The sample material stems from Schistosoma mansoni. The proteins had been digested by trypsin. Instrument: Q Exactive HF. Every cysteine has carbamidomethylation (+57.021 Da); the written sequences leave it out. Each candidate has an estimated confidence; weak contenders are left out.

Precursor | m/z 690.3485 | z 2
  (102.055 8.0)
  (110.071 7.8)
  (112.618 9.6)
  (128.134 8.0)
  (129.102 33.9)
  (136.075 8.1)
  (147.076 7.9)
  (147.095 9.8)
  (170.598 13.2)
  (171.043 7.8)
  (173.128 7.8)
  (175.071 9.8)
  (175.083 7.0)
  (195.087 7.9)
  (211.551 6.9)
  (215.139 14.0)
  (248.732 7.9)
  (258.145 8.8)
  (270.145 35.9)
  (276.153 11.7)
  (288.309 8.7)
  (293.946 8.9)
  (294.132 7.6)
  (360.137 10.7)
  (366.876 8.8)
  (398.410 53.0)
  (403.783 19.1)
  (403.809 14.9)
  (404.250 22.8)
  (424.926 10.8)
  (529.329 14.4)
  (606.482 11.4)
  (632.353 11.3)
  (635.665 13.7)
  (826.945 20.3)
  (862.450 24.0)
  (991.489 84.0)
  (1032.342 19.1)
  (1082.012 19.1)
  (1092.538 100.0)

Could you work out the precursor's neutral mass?
Subtract 1.00728 from the m/z and multiply the result by 2: 1378.682 Da.

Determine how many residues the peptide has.
A total of 12 residues.

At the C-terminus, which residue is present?
K, that is, lysine.

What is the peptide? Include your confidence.
SSITETEEVKEK 99%

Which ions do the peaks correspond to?
276.153: y2 +EK; 404.250: y3 +K; 632.353: y5 +EV; 862.450: y7 +TE; 991.489: y8 +E; 1092.538: y9 +T; 175.071: b2 +SS; 129.102: y1-H2O; 258.145: y2-H2O; 270.145: b3-H2O; 147.076: a2; 215.139: int. IT; 360.137: int. ETE; 102.055: imm E

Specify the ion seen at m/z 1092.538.
Assignment for m/z 1092.538: y9, i.e. the last 9 residues (TETEEVKEK), charge 1+.